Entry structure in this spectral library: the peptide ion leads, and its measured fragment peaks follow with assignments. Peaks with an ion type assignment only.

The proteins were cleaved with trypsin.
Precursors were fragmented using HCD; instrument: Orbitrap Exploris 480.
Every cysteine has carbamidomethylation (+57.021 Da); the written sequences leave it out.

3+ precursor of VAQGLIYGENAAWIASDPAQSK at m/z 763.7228
1187.602 <2708> "b12"
1170.585 <689> "b12-NH3"
1116.564 <1208> "b11"
1102.552 <2087> "y10"
916.473 <3660> "y9"
803.388 <8071> "y8"
732.351 <3882> "y7"
645.321 <1075> "y6"
582.361 <1020> "b6"
530.293 <5869> "y5"
469.277 <1124> "b5"
299.171 <748> "b3"
297.155 <801> "int(PAQ)"
159.091 <10000> "Imm-W"
147.113 <773> "y1"
129.102 <907> "y1-H2O"
101.071 <943> "Imm-Q"
Probability: 0.99